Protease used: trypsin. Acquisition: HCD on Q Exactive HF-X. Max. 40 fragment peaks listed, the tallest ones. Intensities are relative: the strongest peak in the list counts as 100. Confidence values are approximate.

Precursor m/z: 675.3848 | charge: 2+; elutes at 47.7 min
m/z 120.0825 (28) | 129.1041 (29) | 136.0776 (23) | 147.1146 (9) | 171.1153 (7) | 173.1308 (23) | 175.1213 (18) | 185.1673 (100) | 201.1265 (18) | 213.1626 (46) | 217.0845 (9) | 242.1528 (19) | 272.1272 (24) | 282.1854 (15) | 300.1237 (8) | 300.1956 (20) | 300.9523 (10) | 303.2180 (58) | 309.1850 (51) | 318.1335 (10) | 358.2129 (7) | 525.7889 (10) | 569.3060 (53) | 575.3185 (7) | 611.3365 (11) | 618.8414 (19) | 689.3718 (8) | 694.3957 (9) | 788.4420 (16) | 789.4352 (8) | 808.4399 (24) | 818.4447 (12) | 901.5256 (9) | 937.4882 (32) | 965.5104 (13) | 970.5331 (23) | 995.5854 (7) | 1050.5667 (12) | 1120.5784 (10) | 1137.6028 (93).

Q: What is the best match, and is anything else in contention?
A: IVSLENYLDKR - 0.99

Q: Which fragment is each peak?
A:
  175.1213 y1
  303.2180 y2
  694.3957 y5
  808.4399 y6
  937.4882 y7
  1050.5667 y8
  525.7889 y8(2+)
  1137.6028 y9
  569.3060 y9(2+)
  618.8414 y10(2+)
  213.1626 b2
  300.1956 b3
  1120.5784 y9-NH3
  282.1854 b3-H2O
  185.1673 a2
  173.1308 int(SL-CO)
  201.1265 int(SL)
  136.0776 Imm-Y
Looks chimeric with: TDTMIVMTVNPK/2 at m/z 675.35, with y1 147.1146, b2 217.0845, b3 318.1335, y3 358.2129, y6 689.3718, y7 788.4420, y8 901.5256